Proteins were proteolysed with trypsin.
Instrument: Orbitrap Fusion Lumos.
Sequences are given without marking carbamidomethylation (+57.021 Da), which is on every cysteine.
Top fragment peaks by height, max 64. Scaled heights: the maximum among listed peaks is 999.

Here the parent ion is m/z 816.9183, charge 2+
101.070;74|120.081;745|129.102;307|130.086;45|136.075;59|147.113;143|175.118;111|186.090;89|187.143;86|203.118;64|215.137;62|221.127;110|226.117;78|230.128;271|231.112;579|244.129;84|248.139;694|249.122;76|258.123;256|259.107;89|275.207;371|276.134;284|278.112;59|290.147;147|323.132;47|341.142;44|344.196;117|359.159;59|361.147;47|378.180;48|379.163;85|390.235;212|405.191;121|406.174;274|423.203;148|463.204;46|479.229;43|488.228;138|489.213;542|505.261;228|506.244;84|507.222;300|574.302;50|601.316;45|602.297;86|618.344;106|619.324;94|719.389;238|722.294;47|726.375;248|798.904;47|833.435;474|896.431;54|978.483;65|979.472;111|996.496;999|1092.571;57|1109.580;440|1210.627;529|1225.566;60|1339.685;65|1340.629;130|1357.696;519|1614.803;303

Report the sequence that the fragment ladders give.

The 2+ precursor ion, m/z 816.9183, has neutral mass 1631.822 Da.

y series, read from the C-terminus, beginning at water plus a proton (19.018):
y1 147.113: +128.095 = K
y2 275.207: +128.094 = K
y3 390.235: +115.028 = D
y4 505.261: +115.026 = D
y5 618.344: +113.083 = L/I
y6 719.389: +101.045 = T
y7 833.435: +114.046 = N
y8 996.496: +163.061 = Y
y9 1109.580: +113.084 = L/I
y10 1210.627: +101.047 = T
y11 1357.696: +147.069 = F
From the final y ion to the whole peptide (MH+): 275.13 = a gap (could be F + Q, or K + M(+15.99), in either order)

Starting from a proton (1.007), the b series reads from the N-terminus:
b2 276.134: +275.127 = a gap (could be F + Q, or K + M(+15.99), in either order)
b3 423.203: +147.069 = F

So far the sequence reads {275.127}FTLYNTLDDKK, with masses in place of the unread parts. Leu and Ile weigh the same, so both are written L.

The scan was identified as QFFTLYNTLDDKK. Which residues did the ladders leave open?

The gap of 275.127 is QF, calculated 275.127.
Whole peptide: calculated 1631.820 Da, measured 1631.822.

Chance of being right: 99%
Matched peaks: [(101.070, "a1"), (120.081, "imm. F"), (129.102, "y1-H2O"), (130.086, "y1-NH3"), (136.075, "imm. Y"), (147.113, "y1"), (187.143, "internal TL-CO"), (215.137, "internal TL"), (221.127, "internal FT-CO"), (231.112, "internal FT-H2O"), (244.129, "internal DK"), (248.139, "a2"), (249.122, "internal FT"), (258.123, "b2-H2O"), (259.107, "b2-NH3"), (275.207, "y2"), (276.134, "b2"), (278.112, "internal YN"), (361.147, "internal YNT-H2O"), (379.163, "internal YNT"), (390.235, "y3"), (405.191, "b3-H2O"), (406.174, "b3-NH3"), (423.203, "b3"), (505.261, "y4"), (506.244, "b4-H2O"), (507.222, "b4-NH3"), (601.316, "y5-NH3"), (618.344, "y5"), (619.324, "b5-H2O"), (719.389, "y6"), (833.435, "y7"), (896.431, "b7-H2O"), (978.483, "y8-H2O"), (979.472, "y8-NH3"), (996.496, "y8"), (1109.580, "y9"), (1210.627, "y10"), (1339.685, "y11-H2O"), (1357.696, "y11")]